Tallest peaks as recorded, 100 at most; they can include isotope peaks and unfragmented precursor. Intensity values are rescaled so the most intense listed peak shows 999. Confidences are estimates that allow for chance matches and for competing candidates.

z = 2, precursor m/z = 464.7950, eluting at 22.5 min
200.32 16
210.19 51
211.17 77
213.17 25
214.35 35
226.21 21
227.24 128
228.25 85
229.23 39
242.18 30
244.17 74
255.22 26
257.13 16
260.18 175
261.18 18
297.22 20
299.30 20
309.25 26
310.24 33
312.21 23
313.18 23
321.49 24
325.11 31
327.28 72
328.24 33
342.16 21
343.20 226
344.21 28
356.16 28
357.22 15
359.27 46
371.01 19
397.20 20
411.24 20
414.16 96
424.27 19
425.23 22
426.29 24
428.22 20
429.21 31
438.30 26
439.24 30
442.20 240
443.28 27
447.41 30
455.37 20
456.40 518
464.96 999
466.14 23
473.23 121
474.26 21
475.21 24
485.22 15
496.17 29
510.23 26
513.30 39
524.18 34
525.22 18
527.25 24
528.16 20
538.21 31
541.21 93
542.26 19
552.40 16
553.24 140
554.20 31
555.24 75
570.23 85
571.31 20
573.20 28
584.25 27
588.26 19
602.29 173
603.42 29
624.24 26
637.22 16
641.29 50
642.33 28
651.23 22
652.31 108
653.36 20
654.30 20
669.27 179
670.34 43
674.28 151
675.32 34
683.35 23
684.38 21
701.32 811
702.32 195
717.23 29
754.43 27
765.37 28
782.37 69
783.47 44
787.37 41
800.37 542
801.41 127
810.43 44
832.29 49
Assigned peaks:
260.18,y2
359.27,y3
473.23,y4
602.29,y5
701.32,y6
800.37,y7
327.28,b3
570.23,b5
669.27,b6
782.37,b7
584.25,y5-H2O
683.35,y6-H2O
211.17,b2-NH3
309.25,b3-H2O
310.24,b3-NH3
553.24,b5-NH3
652.31,b6-NH3
765.37,b7-NH3
474.26,y4 isotope
554.20,b5-NH3 isotope
571.31,b5 isotope
603.42,y5 isotope
653.36,b6-NH3 isotope
670.34,b6 isotope
702.32,y6 isotope
801.41,y7 isotope
Leading candidate: KVVENVLK, probability 99%
Mods: none
Mass error: +0.1 ppm
Share of listed intensity explained: 43%
Bond coverage: 7 of 7
From protein: Putative aliphatic sulfonates-binding protein (ssuA, P40400)
Protein positions: 267-274
Taxon: Bacillus subtilis
Neutral mass: 927.575 Da

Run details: The sample was prepared from Bacillus subtilis subsp. subtilis NCIB 3610 = ATCC 6051 = DSM 10. The sample: strain: NCIB 3610; material: pellicle biofilm cells; time: 28 h. Digestion enzyme: trypsin. Fragmentation was carried out by HCD. Fragments were measured at unit resolution, so match them within 0.5 m/z.